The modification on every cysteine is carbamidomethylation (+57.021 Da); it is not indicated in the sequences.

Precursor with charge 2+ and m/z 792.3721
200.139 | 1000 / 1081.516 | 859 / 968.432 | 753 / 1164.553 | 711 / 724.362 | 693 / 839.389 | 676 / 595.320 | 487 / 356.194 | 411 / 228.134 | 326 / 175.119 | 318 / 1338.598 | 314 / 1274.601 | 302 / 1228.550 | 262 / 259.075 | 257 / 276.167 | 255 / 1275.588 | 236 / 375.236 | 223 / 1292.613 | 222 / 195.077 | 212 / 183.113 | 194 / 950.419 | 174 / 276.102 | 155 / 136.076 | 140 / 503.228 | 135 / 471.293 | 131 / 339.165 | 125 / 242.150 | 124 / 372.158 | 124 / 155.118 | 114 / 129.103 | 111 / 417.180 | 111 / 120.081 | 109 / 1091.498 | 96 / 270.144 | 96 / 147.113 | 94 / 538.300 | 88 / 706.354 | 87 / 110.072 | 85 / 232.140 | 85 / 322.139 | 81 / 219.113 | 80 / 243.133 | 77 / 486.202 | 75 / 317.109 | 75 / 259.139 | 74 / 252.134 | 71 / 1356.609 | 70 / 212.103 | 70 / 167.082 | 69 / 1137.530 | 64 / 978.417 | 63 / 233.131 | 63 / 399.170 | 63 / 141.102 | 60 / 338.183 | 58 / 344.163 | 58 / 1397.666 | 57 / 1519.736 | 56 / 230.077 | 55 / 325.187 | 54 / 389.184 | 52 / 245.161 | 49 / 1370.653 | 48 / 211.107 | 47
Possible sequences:
1. NLQM(+15.99)LEDEGYVTR (99%)
Molecular formula: C66H106N18O25S; Calculated mass: 1582.7297 Da; Error: -0.0 ppm; Intensity explained: 72%; Cleavages seen: 11 of 12; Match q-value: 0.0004
Labelled peaks: 136.08 -> immonium Y; 175.12 -> y1; 200.14 -> a2; 211.11 -> b2-NH3; 228.13 -> b2; 242.15 -> internal LQ; 243.13 -> internal LE; 259.14 -> y2-NH3; 276.10 -> internal QM(+15.99); 276.17 -> y2; 338.18 -> b3-H2O; 339.17 -> b3-NH3; 356.19 -> b3; 375.24 -> y3; 389.18 -> internal LQM(+15.99); 486.20 -> b4-NH3; 503.23 -> b4; 538.30 -> y4; 595.32 -> y5; 706.35 -> y6-H2O; 724.36 -> y6; 839.39 -> y7; 950.42 -> y8-H2O; 968.43 -> y8; 1081.52 -> y9; 1164.55 -> y10-CH4SO; 1228.55 -> y10; 1292.61 -> y11-CH4SO; 1338.60 -> y11-H2O; 1356.61 -> y11

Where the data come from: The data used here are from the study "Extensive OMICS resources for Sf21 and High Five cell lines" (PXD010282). Species in the dataset: Spodoptera frugiperda and Trichoplusia ni. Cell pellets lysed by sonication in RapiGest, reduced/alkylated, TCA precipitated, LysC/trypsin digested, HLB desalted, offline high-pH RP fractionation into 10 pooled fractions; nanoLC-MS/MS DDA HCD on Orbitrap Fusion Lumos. Experimental condition: strain: Sf21; material: cells; extract: tryptic peptides, high pH reversed-phase prefractionated; method: MaxQuant Andromeda peak list, HCD FTMS. Enzyme used for proteolysis: trypsin. Fragment m/z values are singly charged equivalents where a charge could be assigned, and as recorded otherwise.